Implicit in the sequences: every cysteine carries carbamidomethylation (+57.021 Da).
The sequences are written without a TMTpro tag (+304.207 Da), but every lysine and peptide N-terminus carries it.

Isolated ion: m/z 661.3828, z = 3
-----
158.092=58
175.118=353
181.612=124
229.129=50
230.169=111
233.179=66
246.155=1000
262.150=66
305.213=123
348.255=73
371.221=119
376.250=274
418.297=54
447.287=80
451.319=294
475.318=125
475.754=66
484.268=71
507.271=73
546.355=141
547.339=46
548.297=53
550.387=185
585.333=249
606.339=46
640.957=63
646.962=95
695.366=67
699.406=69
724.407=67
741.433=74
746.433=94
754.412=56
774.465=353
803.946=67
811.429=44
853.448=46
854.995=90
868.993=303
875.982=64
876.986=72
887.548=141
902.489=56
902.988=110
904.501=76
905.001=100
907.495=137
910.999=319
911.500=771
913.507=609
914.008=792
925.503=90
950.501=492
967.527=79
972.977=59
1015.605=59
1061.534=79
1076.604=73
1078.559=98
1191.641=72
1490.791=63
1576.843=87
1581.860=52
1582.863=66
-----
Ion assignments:
| m/z | ion |
|---|---|
| 158.092 | y1-NH3 |
| 175.118 | y1 |
| 229.129 | y2-NH3 |
| 246.155 | y2 |
| 305.213 | cleaved tag |
| 348.255 | a1 |
| 371.221 | y6++ |
| 376.250 | b1 |
| 475.318 | b2 |
| 475.754 | y8-NH3++ |
| 484.268 | y8++ |
| 546.355 | b3 |
| 548.297 | y9++ |
| 585.333 | y5 |
| 699.406 | b10++ |
| 724.407 | y6-NH3 |
| 741.433 | y6 |
| 754.412 | y13++ |
| 774.465 | b5 |
| 803.946 | y14++ |
| 853.448 | y7-NH3 |
| 868.993 | b13++ |
| 887.548 | b6 |
| 950.501 | y8-NH3 |
| 967.527 | y8 |
| 1015.605 | b7 |
| 1078.559 | y9-NH3 |
| 1191.641 | y10-NH3 |
| 1490.791 | y13-NH3 |
Top hit: AVADLLQPERPLEAR, probability 0.99
Modified residues: only the fixed ones
Calculated monoisotopic mass: 1981.1281 Da
Matched intensity: 48%
Order not shown by the fragments: D4-L5, P8-E9, P11-E13

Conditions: The sample analysed here came from Homo sapiens. The sample: material: Merkel cell carcinoma cells. Enzymatic digestion was performed using trypsin. Spectra were recorded on Orbitrap Eclipse using HCD fragmentation.